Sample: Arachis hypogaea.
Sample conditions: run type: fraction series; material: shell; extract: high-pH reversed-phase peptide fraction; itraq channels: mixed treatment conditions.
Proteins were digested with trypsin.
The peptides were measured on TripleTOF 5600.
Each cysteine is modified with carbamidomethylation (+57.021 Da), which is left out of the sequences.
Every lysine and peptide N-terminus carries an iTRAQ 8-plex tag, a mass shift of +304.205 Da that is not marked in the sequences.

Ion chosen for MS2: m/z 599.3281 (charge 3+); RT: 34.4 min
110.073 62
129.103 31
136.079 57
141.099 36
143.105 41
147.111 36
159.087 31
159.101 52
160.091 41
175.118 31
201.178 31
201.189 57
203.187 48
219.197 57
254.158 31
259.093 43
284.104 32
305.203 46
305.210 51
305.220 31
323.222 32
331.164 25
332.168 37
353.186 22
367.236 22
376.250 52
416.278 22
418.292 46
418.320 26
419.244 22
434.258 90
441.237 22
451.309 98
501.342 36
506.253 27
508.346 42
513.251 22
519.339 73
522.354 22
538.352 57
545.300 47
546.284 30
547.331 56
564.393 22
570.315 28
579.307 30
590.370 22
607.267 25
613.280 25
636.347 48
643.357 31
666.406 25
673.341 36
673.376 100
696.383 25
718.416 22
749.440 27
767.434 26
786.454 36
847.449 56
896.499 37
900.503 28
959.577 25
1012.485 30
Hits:
* ITFTENIQELQR 99%
Mods: only the fixed ones
Matched intensity: 22%
Bond coverage: 8 of 11
Measured neutral mass: 1794.962 Da
Ion assignments:
ion	m/z
y1	175.118
intact tag	305.210
b1	418.292
b2-H2O	501.342
b2	519.339
y4	545.300
b3	666.406
y5	673.376
b4-H2O	749.440
y6	786.454
b5	896.499
y7	900.503